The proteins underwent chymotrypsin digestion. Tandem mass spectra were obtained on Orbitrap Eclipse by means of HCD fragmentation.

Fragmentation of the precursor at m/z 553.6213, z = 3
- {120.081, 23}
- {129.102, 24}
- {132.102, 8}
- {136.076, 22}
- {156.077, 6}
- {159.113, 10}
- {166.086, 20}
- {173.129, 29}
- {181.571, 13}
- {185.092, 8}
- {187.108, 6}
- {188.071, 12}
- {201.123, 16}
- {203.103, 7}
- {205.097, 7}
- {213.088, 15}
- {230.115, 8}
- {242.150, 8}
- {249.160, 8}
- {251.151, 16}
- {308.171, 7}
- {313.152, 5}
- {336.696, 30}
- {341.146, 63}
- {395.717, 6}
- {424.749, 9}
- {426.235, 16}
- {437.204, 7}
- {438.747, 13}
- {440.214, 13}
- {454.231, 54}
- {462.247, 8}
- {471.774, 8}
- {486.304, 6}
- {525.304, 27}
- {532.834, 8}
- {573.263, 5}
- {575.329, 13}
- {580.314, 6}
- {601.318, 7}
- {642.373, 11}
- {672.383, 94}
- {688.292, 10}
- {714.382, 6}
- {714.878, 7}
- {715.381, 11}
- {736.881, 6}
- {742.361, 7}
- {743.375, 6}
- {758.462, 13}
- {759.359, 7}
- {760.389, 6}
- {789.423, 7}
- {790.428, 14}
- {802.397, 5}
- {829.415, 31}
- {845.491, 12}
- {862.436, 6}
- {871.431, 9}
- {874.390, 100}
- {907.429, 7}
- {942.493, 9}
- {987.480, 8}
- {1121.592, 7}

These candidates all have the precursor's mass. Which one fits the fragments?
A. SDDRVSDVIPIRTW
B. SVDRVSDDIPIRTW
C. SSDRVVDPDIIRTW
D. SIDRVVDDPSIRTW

B

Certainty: very strong
Fragment matches: 159.113 a2, 187.108 b2, 205.097 y1, 336.696 y5++, 462.247 y3, 575.329 y4, 601.318 y10++, 672.383 y5, 736.881 y12++, 759.359 b7, 874.390 b8, 987.480 b9